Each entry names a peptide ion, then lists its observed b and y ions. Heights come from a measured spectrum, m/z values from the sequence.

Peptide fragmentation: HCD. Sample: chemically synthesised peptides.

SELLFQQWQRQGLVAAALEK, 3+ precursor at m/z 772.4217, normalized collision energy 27
937.008:100 y16++,
330.166:58 b3+,
863.473:46 y15++,
217.082:45 b2+,
993.550:45 y17++,
799.444:27 y14++,
735.415:23 y13++,
1050.092:21 y18++,
578.346:19 y11++,
443.250:18 b4+,
701.419:18 y7+,
642.375:16 y12++,
602.351:14 y6+,
751.381:12 b12++,
871.525:10 y9+,
928.494:9 b16++,
590.318:6 b5+,
814.503:6 y8+,
531.314:5 y5+,
460.277:4 y4+,
846.436:4 b7+,
999.583:4 y10+,
389.239:3 y3+,
658.841:3 b10++,
718.377:3 b6+,
807.923:3 b13++,
1032.515:3 b8+,
147.113:2 y1+,
276.155:2 y2+,
722.870:2 b11++,
1160.573:1 b9+

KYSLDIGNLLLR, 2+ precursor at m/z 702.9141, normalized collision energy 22
685.436:100 y6+,
1113.663:100 y10+,
292.166:86 b2+,
1276.726:83 y11+,
607.309:81 b5+,
798.520:76 y7+,
720.393:50 b6+,
913.547:48 y8+,
638.867:43 y11++,
175.119:38 y1+,
492.282:33 b4+,
379.198:21 b3+,
288.203:19 y2+,
1026.631:19 y9+,
401.287:17 y3+,
628.414:12 y5+,
1230.709:12 b11+,
1117.625:7 b10+,
514.371:5 y4+,
777.414:5 b7+,
891.457:5 b8+,
1004.541:5 b9+

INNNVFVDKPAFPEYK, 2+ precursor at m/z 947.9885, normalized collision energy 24
536.271:100 y4+,
1340.688:100 y11+,
555.289:56 b5+,
851.430:56 y7+,
1094.552:43 y9+,
310.176:35 y2+,
834.425:35 y14++,
1359.706:35 b12+,
979.525:33 y8+,
916.452:32 b8+,
1193.620:30 y10+,
891.446:26 y15++,
456.220:23 b4+,
1439.757:20 y12+,
1585.801:17 b14+,
777.404:15 y13++,
1044.547:14 b9+,
801.425:13 b7+,
683.340:12 y5+,
228.134:11 b2+,
702.357:11 b6+,
147.113:10 y1+,
874.936:9 b15++,
342.177:8 b3+,
1212.637:7 b11+,
1553.800:6 y13+,
720.382:5 y12++,
1667.843:5 y14+,
793.404:4 b14++

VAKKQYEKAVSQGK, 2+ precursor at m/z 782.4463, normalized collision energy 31
697.394:100 y12++,
419.225:97 y4+,
1137.590:94 y10+,
732.912:78 y13++,
1009.531:76 y9+,
1265.685:71 y11+,
633.346:55 y11++,
1145.668:55 b10+,
204.134:51 y2+,
718.425:48 b6+,
847.467:47 b7+,
717.425:46 y7+,
680.883:39 b12++,
589.330:36 y6+,
427.303:35 b4+,
555.361:31 b5+,
332.193:29 y3+,
975.562:29 b8+,
846.468:28 y8+,
488.285:22 b8++

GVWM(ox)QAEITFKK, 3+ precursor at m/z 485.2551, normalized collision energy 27
649.334:100 y10++,
556.294:29 y9++,
523.324:19 y4+,
157.097:15 b2+,
964.546:14 y8+,
636.408:11 y5+,
765.451:7 y6+,
836.488:7 y7+,
422.276:6 y3+,
275.208:5 y2+,
318.708:5 y5++,
147.113:4 y1+,
482.777:4 y8++,
262.166:3 y4++,
343.176:2 b3+,
418.747:2 y7++,
490.212:2 b4+,
689.308:2 b6+,
1111.582:2 y9+

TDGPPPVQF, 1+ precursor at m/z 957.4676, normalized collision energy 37
587.319:100 y5+,
274.103:21 b3+,
217.082:16 b2+,
684.372:15 y6+,
490.266:13 y4+,
294.145:12 y2+,
371.156:12 b4+,
468.209:11 b5+,
166.086:3 y1+,
565.262:3 b6+,
393.213:2 y3+,
664.330:2 b7+

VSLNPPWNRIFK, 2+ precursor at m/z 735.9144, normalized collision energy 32
1057.594:100 y8+,
529.301:97 y8++,
960.541:42 y7+,
480.774:19 y7++,
187.108:18 b2+,
1171.637:18 y9+,
414.235:14 b4+,
586.322:14 y9++,
147.113:8 y1+,
294.181:8 y2+,
863.489:7 y6+,
677.409:5 y5+,
686.380:5 y11++,
300.192:4 b3+,
1177.648:3 b10+,
511.287:2 b5+,
563.366:2 y4+,
642.864:2 y10++,
1064.564:2 b9+,
1284.721:2 y10+,
1324.716:2 b11+,
662.862:1 b11++,
1371.753:1 y11+

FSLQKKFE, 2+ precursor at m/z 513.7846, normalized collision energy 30
440.258:100 b7++,
396.734:40 y6++,
148.060:34 y1+,
235.108:30 b2+,
551.319:29 y4+,
679.377:26 y5+,
295.129:24 y2+,
792.461:24 y6+,
879.493:22 y7+,
423.224:18 y3+,
732.440:17 b6+,
476.250:6 b4+,
366.724:5 b6++,
340.192:4 y5++,
604.345:4 b5+

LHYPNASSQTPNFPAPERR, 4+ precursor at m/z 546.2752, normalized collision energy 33
542.288:100 y9++,
700.357:41 y12++,
592.812:35 y10++,
414.214:33 b3+,
251.150:26 b2+,
696.346:21 b6+,
656.841:19 y11++,
625.309:17 b5+,
743.873:13 y13++,
361.861:12 y9+++,
331.220:9 y2+,
493.762:9 y8++,
175.119:8 y1+,
363.206:8 y6++,
313.158:7 b5++,
725.405:7 y6+,
436.741:6 y7++,
783.378:4 b7+,
348.677:3 b6++,
392.193:3 b7++,
557.315:3 y4+,
779.392:3 y14++,
870.410:3 b8+,
550.262:2 b10++,
836.414:2 y15++,
998.469:2 b9+,
1083.569:2 y9+,
166.114:1 y2++,
279.161:1 y4++,
690.336:1 y18+++,
884.940:1 y16++

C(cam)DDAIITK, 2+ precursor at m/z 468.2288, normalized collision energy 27
248.160:100 y2+,
660.393:79 y6+,
361.245:72 y3+,
462.129:48 b4+,
775.420:43 y7+,
147.113:39 y1+,
276.065:39 b2+,
474.329:34 y4+,
545.366:32 y5+,
391.092:31 b3+,
575.213:26 b5+,
688.297:4 b6+,
789.345:2 b7+

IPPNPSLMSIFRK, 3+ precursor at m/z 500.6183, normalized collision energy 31
645.355:100 y11++,
693.882:76 y12++,
650.398:66 y5+,
1078.608:56 y9+,
539.807:54 y9++,
606.325:42 b6+,
781.439:32 y6+,
450.282:30 y3+,
211.144:25 b2+,
596.829:21 y10++,
563.366:18 y4+,
325.703:13 y5++,
391.223:11 y6++,
719.409:11 b7+,
894.523:11 y7+,
282.187:6 y4++,
981.555:6 y8+,
147.113:4 y1+,
303.214:4 y2+,
1192.651:4 y10+,
422.240:3 b4+,
447.765:3 y7++

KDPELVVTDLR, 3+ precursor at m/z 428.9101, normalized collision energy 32
288.203:100 y2+,
603.346:48 y5+,
583.309:44 b5+,
504.278:43 y4+,
244.129:17 b2+,
470.225:17 b4+,
682.377:17 b6+,
175.119:16 y1+,
403.230:15 y3+,
702.414:6 y6+,
252.642:1 y4++,
302.177:1 y5++

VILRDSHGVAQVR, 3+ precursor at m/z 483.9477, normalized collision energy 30
629.373:100 y6+,
619.342:85 y11++,
484.749:79 y9++,
473.283:72 y4+,
439.746:67 b8++,
597.372:51 b5+,
175.119:46 y1+,
675.884:41 y12++,
427.236:38 y8++,
411.235:31 b7++,
572.352:23 y5+,
684.404:23 b6+,
489.280:15 b9++,
402.246:13 y3+,
213.160:10 b2+,
383.720:10 y7++,
524.799:10 b10++,
562.800:5 y10++,
821.463:5 b7+,
274.187:3 y2+

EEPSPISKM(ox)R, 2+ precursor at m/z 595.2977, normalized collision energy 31
466.255:100 y8++,
374.213:41 y6++,
747.418:24 y6+,
931.503:22 y8+,
259.092:11 b2+,
417.729:9 y7++,
537.281:9 y4+,
834.450:6 y7+,
530.776:4 y9++,
175.119:2 y1+,
322.154:2 y2+,
450.249:2 y3+,
650.365:2 y5+,
443.177:1 b4+